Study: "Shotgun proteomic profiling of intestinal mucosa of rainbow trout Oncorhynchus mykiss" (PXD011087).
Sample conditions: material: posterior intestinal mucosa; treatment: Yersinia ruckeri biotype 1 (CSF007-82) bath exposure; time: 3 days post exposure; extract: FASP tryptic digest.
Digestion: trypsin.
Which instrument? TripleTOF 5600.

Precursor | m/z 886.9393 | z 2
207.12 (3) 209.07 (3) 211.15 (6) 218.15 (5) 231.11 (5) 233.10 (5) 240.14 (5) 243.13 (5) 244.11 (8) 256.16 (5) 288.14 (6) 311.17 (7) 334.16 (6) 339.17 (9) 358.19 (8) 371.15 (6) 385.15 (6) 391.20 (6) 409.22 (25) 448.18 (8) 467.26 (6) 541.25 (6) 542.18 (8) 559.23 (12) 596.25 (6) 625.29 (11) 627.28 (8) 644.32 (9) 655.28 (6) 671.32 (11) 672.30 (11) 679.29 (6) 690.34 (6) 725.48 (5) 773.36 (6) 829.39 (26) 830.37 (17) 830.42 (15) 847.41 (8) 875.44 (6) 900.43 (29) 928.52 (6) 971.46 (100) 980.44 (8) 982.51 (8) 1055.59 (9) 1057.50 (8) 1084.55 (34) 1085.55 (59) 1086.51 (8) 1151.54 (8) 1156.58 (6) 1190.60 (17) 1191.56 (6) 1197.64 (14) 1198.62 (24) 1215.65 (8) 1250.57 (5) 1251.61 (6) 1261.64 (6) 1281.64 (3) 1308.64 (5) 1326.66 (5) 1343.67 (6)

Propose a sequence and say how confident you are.
EGFNQLLAAGFTDSFR (99%)

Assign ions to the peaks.
971.46  y(9)
1084.55  y(10)
900.43  y(8)
829.39  y(7)
409.22  y(3)
1197.64  y(11)
671.32  b(6)-H2O
672.30  b(6)-NH3
625.29  y(5)
448.18  b(4)
1308.64  y(12)-NH3

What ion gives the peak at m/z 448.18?
m/z 448.18 is labelled b(4), which refers to the first 4 residues (EGFN), charge 1+.

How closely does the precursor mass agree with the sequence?
Theoretical m/z = 886.9338, thus error = +6.3 ppm.